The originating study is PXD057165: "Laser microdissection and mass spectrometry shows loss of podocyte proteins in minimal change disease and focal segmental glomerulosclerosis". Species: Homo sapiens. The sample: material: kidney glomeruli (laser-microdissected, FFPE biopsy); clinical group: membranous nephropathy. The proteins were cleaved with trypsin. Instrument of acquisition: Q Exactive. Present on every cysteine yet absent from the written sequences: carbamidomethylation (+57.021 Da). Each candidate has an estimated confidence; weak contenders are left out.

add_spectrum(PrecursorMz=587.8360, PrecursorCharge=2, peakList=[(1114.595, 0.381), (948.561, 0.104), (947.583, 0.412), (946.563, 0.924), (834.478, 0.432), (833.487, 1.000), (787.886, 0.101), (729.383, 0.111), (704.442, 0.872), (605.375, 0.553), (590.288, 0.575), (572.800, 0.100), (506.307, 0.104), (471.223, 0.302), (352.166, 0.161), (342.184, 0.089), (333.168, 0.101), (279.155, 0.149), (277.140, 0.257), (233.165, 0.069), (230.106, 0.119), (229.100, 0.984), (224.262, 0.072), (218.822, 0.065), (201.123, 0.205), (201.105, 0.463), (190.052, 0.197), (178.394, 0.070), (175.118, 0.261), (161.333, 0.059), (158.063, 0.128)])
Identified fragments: 175.118: y1 +R, 506.307: y4 +FLA, 605.375: y5 +V, 704.442: y6 +V, 833.487: y7 +E, 946.563: y8 +L, 158.063: b1 +(+26)-M, 229.100: b2 +A, 342.184: b3 +L, 471.223: b4 +E, 201.105: a2, 230.106: b2 13C
Best match: (+26)-MALEVVFLAR
P(correct): 0.90
Mods: an acetaldehyde adduct on the N-terminus
Matched intensity: 62%
Bonds covered: 7 of 9
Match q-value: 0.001
Protein: Agrin (AGRN, O00468)
Location: 1662-1671
Taxon: Homo sapiens
Observed mass: 1173.657 Da
Order not fixed by the main ion series: F7-A9